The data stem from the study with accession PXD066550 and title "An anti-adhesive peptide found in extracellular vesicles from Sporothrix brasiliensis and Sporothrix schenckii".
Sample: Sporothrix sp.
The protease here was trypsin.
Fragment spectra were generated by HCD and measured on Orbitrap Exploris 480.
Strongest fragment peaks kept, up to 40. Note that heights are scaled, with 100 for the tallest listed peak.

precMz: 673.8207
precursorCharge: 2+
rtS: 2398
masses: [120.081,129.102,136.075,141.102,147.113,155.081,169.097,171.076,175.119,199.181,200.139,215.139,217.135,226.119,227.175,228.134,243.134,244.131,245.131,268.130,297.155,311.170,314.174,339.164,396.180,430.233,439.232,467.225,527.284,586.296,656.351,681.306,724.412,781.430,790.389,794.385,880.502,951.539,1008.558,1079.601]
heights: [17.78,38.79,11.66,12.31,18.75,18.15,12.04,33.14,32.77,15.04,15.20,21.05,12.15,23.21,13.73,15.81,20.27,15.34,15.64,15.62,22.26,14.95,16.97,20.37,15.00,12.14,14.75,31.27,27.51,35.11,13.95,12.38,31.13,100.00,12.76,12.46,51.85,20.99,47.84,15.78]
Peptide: LEAENGFPDQAR [0.90]
Calculated monoisotopic mass: 1345.6262 Da; Explained intensity: 17%; Backbone bonds with an ion: 5 of 11; Source protein: U4/U6 x U5 tri-snRNP complex subunit Prp1 (prp1, A0ABP0BM62); Position in protein: 641-652; Measured neutral mass: 1345.627 Da
Annotation: 120.081: immonium F | 175.119: y1 | 215.139: a2 | 243.134: b2 | 314.174: b3 | 586.296: y5 | 790.389: y7